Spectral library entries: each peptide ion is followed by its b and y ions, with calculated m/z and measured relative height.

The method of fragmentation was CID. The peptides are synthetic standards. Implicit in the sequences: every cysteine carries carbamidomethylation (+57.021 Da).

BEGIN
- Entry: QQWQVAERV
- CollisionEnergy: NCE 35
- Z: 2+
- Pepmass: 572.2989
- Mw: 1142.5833
mass	rel. int. (%)	Annotation
257.124	6.60	b2
274.187	18.69	y2
287.171	0.56	y5++
351.201	0.77	y6++
403.230	21.91	y3
443.204	6.59	b3
444.240	18.19	y7++
474.267	100.00	y4
508.270	1.23	y8++
513.759	15.06	b8++
573.336	0.11	y5
670.331	3.02	b5
701.394	19.87	y6
741.368	1.39	b6
870.410	2.24	b7
887.473	19.73	y7
1015.532	0.17	y8
1026.512	0.11	b8
END

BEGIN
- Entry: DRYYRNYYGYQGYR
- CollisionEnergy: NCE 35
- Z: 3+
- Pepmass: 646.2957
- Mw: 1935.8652
mass	rel. int. (%)	Annotation
198.106	0.15	y3++
218.103	0.14	b3++
262.135	0.49	y4++
272.135	5.16	b2
338.182	2.43	y2
343.666	1.67	y5++
372.177	1.15	y6++
377.685	14.97	b5++
395.204	14.48	y3
434.707	11.28	b6++
435.199	11.28	b3
453.709	3.24	y7++
516.238	3.93	b7++
523.262	18.72	y4
535.241	1.33	y8++
592.262	2.91	y9++
597.770	9.14	b8++
598.262	10.82	b4
626.281	23.34	b9++
670.313	6.01	y10++
686.326	17.27	y5
707.812	16.93	b10++
743.347	100.00	y6
751.844	22.91	y11++
754.363	3.48	b5
771.842	23.96	b11++
800.352	46.66	b12++
833.376	92.34	y12++
868.406	47.28	b6
881.884	64.76	b13++
906.410	35.33	y7
911.426	0.45	y13++
1031.469	0.29	b7
1069.474	8.88	y8
1183.517	9.16	y9
1194.533	0.25	b8
1251.554	0.10	b9
1414.617	0.25	b10
1599.698	0.13	b12
END

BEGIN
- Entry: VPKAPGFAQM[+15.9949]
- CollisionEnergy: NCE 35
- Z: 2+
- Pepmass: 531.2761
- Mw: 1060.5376
mass	rel. int. (%)	Annotation
166.053	5.15	y1
197.128	2.39	b2
247.160	0.01	b5++
275.671	0.01	b6++
294.112	3.21	y2
325.223	7.34	b3
349.205	0.22	b7++
365.149	6.59	y3
384.724	0.63	b8++
396.261	20.51	b4
433.215	0.89	y8++
448.753	5.31	b9++
481.742	100.00	y9++
493.313	1.75	b5
512.217	1.13	y4
550.335	1.09	b6
569.239	1.75	y5
666.292	30.88	y6
697.403	12.19	b7
737.329	14.59	y7
768.440	9.11	b8
865.424	11.65	y8
896.499	15.99	b9
962.476	3.34	y9
END

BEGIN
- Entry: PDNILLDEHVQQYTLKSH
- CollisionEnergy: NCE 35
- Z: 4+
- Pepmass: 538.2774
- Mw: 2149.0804
mass	rel. int. (%)	Annotation
156.077	3.06	y1
186.106	0.64	y3++
213.087	14.65	b2
242.648	2.15	y4++
243.109	10.97	y2
250.138	1.37	y6+++
293.171	6.63	y5++
327.130	16.72	b3
335.510	1.23	y8+++
371.204	14.27	y3
374.703	9.26	y6++
414.219	17.65	y10+++
438.732	5.01	y7++
440.214	28.39	b4
457.233	100.00	y11+++
484.288	33.47	y4
495.576	15.56	y12+++
502.762	14.31	y8++
524.259	13.93	b9++
533.271	0.47	y13+++
552.296	22.69	y9++
553.298	21.44	b5
570.965	76.61	y14+++
573.793	7.91	b10++
585.336	43.53	y5
608.660	18.30	y15+++
620.825	23.65	y10++
636.667	4.07	b16+++
637.822	21.14	b11++
646.674	36.89	y16+++
666.382	19.85	b6
685.016	37.43	y17+++
685.347	37.43	y11++
701.852	50.39	b12++
742.860	50.00	y12++
748.399	12.93	y6
781.409	46.61	b7
783.383	10.12	b13++
799.402	59.52	y13++
833.907	3.25	b14++
855.944	68.21	y14++
876.457	2.92	y7
890.449	1.52	b15++
910.452	3.56	b8
912.486	7.75	y15++
954.497	0.41	b16++
969.508	0.31	y16++
1004.516	0.97	y8
1047.510	0.87	b9
1103.584	0.44	y9
1146.579	1.66	b10
1240.643	0.10	y10
1274.638	0.82	b11
1402.696	0.52	b12
END

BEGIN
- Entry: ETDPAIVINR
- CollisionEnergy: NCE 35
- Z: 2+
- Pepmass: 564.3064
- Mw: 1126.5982
mass	rel. int. (%)	Annotation
175.119	1.18	y1
231.098	1.42	b2
289.162	9.87	y2
307.703	0.06	y5++
343.221	0.11	y6++
346.124	3.15	b3
391.748	10.55	y7++
402.246	45.12	y3
443.177	0.45	b4
449.261	3.40	y8++
499.785	0.89	y9++
501.314	100.00	y4
514.214	1.75	b5
614.398	13.75	y5
627.298	12.37	b6
685.436	2.09	y6
726.367	5.87	b7
782.488	13.20	y7
839.451	2.65	b8
897.515	7.01	y8
953.494	0.58	b9
END

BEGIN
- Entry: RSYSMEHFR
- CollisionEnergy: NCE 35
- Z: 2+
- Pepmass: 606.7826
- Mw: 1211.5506
mass	rel. int. (%)	Annotation
175.119	8.09	y1
244.140	5.61	b2
313.142	1.71	b5++
322.187	9.05	y2
360.168	1.39	y5++
377.663	1.69	b6++
403.684	3.77	y6++
407.204	14.79	b3
446.193	54.35	b7++
459.246	99.56	y3
485.216	7.09	y7++
494.236	4.64	b4
519.727	27.12	b8++
528.732	20.96	y8++
588.289	73.34	y4
625.276	9.98	b5
719.329	8.55	y5
754.319	100.00	b6
806.361	18.65	y6
891.378	36.47	b7
969.425	21.39	y7
1038.446	44.09	b8
1056.457	47.14	y8
END